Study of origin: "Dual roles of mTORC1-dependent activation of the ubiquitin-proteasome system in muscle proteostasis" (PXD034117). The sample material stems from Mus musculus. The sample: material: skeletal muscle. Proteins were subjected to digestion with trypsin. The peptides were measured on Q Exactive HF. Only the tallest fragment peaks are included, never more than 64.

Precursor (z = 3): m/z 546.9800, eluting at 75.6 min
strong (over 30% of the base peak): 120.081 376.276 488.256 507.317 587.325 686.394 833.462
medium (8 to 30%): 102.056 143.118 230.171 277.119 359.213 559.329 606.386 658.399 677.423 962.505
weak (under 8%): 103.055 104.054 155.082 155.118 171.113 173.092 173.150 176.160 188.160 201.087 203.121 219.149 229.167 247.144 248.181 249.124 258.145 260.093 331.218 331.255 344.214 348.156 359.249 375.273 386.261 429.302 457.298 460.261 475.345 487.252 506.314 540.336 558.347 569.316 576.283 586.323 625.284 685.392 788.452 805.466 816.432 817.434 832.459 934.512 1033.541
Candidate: (+229.16)-EEVVFEAVMK(+229.16)
Estimated probability: 0.99
Modified residues: a TMT 6/10/11-plex tag on the N-terminus and a TMT 6/10/11-plex tag on K10; Calculated mass: 1637.9104 Da; Error: +4.7 ppm; Matched intensity: 90%; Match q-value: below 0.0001; Taxon: Mus musculus
Fragment assignments:
  102.056 immonium E
  104.054 immonium M
  120.081 immonium F
  143.118 internal-AV-CO
  171.113 internal-AV
  173.092 internal-EA-CO
  201.087 internal-EA
  219.149 internal-VF-CO
  230.171 whole tag
  247.144 internal-VF
  249.124 internal-FE-CO
  277.119 internal-FE
  331.218 a1+
  348.156 internal-FEA
  359.213 b1+
  359.249 y1-NH3+
  376.276 y1+
  460.261 a2+
  488.256 b2+
  507.317 y2+
  559.329 a3+
  569.316 b3-H2O+
  587.325 b3+
  606.386 y3+
  658.399 a4+
  677.423 y4+
  686.394 b4+
  788.452 y5-H2O+
  805.466 a5+
  833.462 b5+
  934.512 a6+
  962.505 b6+
  1033.541 b7+